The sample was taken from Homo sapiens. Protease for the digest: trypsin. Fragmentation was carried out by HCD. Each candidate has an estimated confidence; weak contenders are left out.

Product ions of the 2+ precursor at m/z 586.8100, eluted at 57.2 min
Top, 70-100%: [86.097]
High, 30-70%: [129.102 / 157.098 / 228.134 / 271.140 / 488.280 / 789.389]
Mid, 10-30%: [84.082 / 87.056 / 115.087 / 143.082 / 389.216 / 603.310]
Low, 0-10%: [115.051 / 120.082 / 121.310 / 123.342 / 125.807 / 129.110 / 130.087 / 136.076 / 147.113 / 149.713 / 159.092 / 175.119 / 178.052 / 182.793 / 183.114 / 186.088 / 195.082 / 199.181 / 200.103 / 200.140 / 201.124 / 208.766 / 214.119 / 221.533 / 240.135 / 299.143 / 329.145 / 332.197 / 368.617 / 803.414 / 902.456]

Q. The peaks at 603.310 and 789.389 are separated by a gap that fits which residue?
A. The spacing comes out at 186.079. That corresponds to tryptophan (W), residue mass 186.079.

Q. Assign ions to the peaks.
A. 147.113 [y1 +K]; 332.197 [y3 +GQ]; 389.216 [y4 +G]; 488.280 [y5 +V]; 603.310 [y6 +D]; 789.389 [y7 +W]; 902.456 [y8 +I]; 157.098 [b1 +[Carbamyl]-L]; 271.140 [b2 +N]; 130.087 [y1-NH3]; 129.102 [a1]; 115.051 [int(GG)]; 186.088 [int(GQ)]; 200.140 [int(NI-CO)]; 214.119 [int(VGG)]; 228.134 [int(NI)]; 329.145 [int(DVGG)]; 84.082 [imm(K-NH3)]; 86.097 [imm(L/I)]; 87.056 [imm(N)]; 159.092 [imm(W)]

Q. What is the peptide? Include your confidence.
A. [Carbamyl]-LNIWDVGGQK [very likely]

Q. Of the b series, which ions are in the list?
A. b1 and b2.

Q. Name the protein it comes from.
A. ADP-ribosylation factor-like protein 2 (ARL2, P36404), residues 62 to 71.